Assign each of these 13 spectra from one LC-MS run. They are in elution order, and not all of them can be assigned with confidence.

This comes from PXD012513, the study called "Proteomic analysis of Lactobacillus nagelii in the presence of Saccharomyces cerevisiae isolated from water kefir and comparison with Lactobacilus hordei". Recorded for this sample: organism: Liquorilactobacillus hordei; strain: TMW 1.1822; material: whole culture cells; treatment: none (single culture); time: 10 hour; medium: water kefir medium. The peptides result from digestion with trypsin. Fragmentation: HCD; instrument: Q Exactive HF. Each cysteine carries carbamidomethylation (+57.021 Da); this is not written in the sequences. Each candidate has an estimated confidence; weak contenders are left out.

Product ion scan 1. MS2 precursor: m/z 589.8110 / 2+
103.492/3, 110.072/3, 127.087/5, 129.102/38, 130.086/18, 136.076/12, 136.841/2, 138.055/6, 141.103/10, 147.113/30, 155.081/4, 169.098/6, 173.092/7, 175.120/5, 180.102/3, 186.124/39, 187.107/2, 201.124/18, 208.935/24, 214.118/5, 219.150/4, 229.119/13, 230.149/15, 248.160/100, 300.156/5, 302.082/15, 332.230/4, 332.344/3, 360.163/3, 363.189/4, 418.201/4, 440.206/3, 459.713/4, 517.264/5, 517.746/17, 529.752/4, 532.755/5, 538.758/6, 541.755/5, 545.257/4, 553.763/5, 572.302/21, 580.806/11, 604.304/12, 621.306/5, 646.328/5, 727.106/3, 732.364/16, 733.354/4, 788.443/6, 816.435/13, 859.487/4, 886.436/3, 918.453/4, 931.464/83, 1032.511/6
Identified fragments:
- 147.11: y1 +K
- 248.16: y2 +T
- 363.19: y3 +D
- 646.33: b5
- 816.44: b7 +GI
- 931.46: b8 +D
- 1032.51: b9 +T
- 129.10: y1-H2O
- 130.09: y1-NH3
- 230.15: y2-H2O
- 219.15: a2
- 788.44: a7
- 580.81: p-H2O++
- 201.12: int ID-CO
- 229.12: int ID
- 300.16: int EGI
Match: VFRNEGIDTK
Conf.: 0.75
Could also be: none of these (0.25)

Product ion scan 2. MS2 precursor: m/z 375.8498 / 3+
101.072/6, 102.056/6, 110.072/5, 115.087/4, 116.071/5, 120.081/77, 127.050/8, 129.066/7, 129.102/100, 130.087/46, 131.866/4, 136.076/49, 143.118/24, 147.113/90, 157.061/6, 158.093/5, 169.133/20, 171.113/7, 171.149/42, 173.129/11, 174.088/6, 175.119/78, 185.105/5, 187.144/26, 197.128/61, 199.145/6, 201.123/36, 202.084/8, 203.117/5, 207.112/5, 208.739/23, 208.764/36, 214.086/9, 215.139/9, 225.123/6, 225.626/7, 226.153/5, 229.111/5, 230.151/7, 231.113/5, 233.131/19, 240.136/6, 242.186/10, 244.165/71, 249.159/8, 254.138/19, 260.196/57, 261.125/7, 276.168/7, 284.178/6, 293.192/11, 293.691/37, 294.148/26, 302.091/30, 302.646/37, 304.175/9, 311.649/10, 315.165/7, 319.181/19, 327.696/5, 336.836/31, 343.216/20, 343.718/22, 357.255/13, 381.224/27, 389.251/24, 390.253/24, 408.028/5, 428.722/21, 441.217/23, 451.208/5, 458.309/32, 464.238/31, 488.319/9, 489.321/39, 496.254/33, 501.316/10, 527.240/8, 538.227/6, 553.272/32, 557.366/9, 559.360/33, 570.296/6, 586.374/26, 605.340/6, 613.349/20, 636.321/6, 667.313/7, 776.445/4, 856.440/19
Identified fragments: none
Match: none found

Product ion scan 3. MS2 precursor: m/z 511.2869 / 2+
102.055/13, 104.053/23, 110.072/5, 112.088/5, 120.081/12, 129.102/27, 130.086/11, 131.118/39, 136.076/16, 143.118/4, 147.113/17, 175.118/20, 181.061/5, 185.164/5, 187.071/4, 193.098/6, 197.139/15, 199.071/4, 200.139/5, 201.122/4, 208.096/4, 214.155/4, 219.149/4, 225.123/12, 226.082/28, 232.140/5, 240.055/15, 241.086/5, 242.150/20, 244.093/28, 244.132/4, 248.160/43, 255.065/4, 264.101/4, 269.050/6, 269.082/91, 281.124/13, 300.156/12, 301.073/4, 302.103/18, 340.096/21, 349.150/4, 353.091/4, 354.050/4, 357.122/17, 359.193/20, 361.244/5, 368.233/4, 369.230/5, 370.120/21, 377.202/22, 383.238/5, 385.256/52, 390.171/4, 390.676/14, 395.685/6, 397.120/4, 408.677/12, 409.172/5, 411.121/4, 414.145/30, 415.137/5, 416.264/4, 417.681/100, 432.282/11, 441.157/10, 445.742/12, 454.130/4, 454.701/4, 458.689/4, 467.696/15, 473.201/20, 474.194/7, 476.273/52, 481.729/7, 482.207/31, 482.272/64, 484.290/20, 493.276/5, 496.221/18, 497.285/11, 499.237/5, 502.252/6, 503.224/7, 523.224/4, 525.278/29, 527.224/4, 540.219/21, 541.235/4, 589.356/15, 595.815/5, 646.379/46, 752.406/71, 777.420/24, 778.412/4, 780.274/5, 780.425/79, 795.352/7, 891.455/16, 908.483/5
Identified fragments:
- 147.11: y1 +K
- 361.24: y3 +TI
- 432.28: y4 +A
- 780.43: y7 +GYQ
- 908.48: y8 +Q
- 242.15: b2 +LQ
- 129.10: y1-H2O
- 130.09: y1-NH3
- 891.46: y8-NH3
- 445.74: y8-H2O++
- 225.12: b2-NH3
- 214.16: a2
- 136.08: Imm-Y
Match: LQGYQATIK
Conf.: 0.70
Could also be: none of these (0.30)
Probably mixed in: ENMGIVETK, charge 2, m/z 510.75; its peaks: b2 244.09, y2 248.16, y3 377.20, y4 476.27, y5 589.36, y6 646.38, y7 777.42

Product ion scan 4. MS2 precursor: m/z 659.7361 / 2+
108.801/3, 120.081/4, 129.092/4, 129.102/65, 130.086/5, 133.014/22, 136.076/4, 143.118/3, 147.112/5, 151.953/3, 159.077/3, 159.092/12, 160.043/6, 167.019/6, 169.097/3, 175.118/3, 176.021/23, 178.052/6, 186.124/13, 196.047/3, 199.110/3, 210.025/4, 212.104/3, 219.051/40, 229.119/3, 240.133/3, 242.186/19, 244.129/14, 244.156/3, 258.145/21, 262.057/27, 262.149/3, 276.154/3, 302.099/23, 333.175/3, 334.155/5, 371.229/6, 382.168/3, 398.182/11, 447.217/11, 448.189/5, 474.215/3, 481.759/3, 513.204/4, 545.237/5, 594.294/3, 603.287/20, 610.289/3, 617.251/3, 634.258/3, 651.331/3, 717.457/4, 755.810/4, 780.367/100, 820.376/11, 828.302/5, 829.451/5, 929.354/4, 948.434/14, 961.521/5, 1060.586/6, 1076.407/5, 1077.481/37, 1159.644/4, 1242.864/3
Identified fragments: none
Match: no reliable match

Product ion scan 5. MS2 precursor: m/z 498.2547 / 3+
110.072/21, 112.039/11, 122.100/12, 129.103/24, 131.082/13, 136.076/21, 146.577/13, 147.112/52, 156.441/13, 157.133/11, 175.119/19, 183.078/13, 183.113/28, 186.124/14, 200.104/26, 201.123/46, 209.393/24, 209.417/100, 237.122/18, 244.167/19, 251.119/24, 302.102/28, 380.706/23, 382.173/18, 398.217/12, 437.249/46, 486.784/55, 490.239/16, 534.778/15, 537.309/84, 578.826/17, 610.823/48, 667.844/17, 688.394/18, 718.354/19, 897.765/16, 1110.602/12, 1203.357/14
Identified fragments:
- 175.12: y1 +R
- 380.71: y7++
- 437.25: y8++ +I
- 486.78: y9++ +V
- 537.31: y10++ +T
- 610.82: y11++ +M[+15.9949]
- 667.84: y12++ +N
- 578.83: y11-CH4SO++
- 131.08: a2
Match: ASNM[+15.9949]TVIGEVSGRR
Conf.: 0.99
PTMs: oxidation on M4
Precursor mass error: -2.7 ppm
Taxon: Liquorilactobacillus hordei

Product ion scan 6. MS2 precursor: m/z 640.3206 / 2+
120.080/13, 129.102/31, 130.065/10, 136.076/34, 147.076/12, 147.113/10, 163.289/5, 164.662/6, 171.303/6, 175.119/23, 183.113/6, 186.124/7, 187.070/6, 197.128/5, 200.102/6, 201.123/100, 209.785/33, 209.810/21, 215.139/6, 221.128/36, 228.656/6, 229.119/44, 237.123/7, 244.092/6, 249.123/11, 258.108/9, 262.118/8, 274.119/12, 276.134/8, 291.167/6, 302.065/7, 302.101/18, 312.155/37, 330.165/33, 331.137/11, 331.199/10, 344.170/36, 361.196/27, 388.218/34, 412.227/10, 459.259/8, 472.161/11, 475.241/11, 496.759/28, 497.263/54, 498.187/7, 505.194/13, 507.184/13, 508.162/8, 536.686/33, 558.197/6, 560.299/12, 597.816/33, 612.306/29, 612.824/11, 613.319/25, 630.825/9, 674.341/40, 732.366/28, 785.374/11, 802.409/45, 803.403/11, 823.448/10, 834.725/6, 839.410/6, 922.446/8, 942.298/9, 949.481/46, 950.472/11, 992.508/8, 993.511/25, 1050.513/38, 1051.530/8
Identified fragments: none
Match: unassigned

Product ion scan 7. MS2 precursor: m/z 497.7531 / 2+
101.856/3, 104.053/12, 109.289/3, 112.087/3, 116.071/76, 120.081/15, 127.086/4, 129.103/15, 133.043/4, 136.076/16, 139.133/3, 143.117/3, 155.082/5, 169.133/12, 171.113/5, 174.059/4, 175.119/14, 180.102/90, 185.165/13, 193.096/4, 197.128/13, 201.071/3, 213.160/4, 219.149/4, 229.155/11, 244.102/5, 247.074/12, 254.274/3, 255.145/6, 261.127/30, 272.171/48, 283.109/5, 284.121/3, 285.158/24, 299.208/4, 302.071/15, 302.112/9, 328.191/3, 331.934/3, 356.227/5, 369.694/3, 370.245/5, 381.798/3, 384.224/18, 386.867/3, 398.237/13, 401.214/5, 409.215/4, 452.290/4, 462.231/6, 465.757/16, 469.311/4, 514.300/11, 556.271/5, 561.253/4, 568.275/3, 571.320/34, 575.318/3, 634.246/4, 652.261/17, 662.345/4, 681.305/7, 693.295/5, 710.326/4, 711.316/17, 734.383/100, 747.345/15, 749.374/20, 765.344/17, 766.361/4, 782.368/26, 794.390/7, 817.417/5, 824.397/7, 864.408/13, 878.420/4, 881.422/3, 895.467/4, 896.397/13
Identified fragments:
- 175.12: y1 +R
- 711.32: y6
- 824.40: y7 +L
- 881.42: y8 +G
- 171.11: b2 +LG
- 398.24: b4 +LN
- 693.30: y6-H2O
- 817.42: y8-CH4SO
- 143.12: a2
- 370.25: a4
- 465.76: p-CH4SO++
- 104.05: Imm-M
- 112.09: Imm-R-NH3
Match: LGLNM[+15.9949]SSTR
Conf.: 0.70
Could also be: none of these (0.30)

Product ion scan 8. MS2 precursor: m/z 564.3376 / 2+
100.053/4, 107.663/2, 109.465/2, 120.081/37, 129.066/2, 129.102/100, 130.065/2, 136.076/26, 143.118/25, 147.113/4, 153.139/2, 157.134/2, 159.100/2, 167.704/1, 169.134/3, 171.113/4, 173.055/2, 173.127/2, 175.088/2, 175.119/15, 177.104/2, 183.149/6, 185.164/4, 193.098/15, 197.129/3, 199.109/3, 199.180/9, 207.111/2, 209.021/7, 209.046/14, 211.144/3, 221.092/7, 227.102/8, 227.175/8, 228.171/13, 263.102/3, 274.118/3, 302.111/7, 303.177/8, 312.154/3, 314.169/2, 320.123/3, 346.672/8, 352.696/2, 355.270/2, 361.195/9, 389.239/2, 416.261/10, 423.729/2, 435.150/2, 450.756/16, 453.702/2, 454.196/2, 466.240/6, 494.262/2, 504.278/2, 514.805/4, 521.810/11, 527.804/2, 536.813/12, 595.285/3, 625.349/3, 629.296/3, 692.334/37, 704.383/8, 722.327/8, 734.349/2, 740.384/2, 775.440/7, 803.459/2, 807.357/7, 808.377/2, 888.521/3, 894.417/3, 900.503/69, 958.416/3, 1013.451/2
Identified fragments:
- 147.11: y1 +K
- 389.24: y3 +LE
- 704.38: y6 +DSI
- 352.70: y6++
- 803.46: y7 +V
- 900.50: y8 +P
- 450.76: y8++
- 514.81: y9++ +K
- 228.17: b2 +VK
- 129.10: y1-H2O
- 211.14: b2-NH3
Match: VKPVDSILEK
Conf.: 0.80
Could also be: none of these (0.20)

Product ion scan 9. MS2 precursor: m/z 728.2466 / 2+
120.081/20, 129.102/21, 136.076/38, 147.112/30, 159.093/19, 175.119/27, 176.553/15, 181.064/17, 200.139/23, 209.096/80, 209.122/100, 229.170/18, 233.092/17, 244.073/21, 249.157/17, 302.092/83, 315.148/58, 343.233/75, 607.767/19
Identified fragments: none
Match: none found

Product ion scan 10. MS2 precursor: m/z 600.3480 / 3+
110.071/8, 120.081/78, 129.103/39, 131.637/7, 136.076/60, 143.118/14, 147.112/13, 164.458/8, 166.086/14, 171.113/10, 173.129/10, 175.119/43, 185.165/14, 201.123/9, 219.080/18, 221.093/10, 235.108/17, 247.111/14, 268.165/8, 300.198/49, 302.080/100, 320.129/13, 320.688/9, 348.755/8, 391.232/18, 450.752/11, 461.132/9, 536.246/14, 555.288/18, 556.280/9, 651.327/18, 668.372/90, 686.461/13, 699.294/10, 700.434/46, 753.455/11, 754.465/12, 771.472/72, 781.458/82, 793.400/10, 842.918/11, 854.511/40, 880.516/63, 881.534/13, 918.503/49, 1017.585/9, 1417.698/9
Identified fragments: none
Match: unknown

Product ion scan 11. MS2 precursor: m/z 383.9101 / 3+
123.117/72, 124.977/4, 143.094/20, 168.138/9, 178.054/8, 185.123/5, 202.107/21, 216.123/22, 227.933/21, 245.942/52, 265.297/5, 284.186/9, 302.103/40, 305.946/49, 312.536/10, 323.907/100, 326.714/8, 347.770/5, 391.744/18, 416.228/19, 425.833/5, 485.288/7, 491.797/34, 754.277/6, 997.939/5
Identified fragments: none
Match: unassigned

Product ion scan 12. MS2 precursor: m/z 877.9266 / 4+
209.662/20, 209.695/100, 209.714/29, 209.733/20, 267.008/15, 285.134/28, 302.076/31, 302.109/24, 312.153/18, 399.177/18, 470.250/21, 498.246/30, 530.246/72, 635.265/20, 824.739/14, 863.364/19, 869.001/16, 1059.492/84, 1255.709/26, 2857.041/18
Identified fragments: none
Match: no reliable match

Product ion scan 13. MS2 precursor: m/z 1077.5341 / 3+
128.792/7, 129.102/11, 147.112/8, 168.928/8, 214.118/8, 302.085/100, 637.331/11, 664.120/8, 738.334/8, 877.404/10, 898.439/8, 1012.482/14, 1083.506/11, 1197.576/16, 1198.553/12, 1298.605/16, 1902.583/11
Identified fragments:
- 147.11: y1 +K
- 637.33: y5
- 898.44: y7 +NF
- 1012.48: y8 +N
- 1083.51: y9 +A
- 1197.58: y10 +N
- 1298.61: y11 +T
- 129.10: y1-H2O
- 1198.55: y21-H2O++
Match: IIKEFSVATDEEVEQTLTNANNFYQQAK
Conf.: 0.90
PTMs: none
Precursor mass error: +0.8 ppm
Taxon: Liquorilactobacillus hordei